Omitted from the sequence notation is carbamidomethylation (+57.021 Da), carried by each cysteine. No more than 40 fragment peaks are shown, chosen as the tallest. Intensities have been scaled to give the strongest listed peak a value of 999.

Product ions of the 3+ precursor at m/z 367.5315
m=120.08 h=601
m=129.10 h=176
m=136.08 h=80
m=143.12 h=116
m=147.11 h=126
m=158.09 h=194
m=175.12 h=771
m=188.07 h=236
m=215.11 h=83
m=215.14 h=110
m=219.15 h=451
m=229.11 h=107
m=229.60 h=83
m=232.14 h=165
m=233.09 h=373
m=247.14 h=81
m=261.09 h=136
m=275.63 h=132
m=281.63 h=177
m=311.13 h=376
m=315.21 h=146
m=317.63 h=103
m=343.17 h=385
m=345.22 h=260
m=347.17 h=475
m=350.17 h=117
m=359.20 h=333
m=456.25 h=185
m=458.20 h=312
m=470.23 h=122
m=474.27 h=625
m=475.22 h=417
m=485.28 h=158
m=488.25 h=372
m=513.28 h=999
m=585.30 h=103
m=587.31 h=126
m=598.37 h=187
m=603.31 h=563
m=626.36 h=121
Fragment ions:
y1-NH3: 158.09
y1: 175.12
y4-H2O++: 229.11
y4-NH3++: 229.60
b3: 343.17
y3: 347.17
b4: 456.25
y4-NH3: 458.20
y4: 475.22
a5: 485.28
b5: 513.28
a6: 598.37
b6: 626.36
Leading candidate: RGEIGLQGDR
Posterior probability: 99%
Modified residues: none; Elemental formula: C44H77N17O16; Monoisotopic mass: 1099.5734 Da; Explained intensity: 41%; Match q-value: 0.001; Protein: Collagen alpha-5(VI) chain (Col6a5, A6H584); Organism: Mus musculus; Stretches of unproven order: R1-E3, G8-D9

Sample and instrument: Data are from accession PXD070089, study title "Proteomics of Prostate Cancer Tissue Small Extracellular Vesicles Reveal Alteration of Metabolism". Sample organism: Mus musculus. Sample details: material: prostate tissue small extracellular vesicles; extract: ultracentrifugation with iodixanol density cushion. enzyme=trypsin. Precursors were fragmented using HCD; instrument: Q Exactive HF.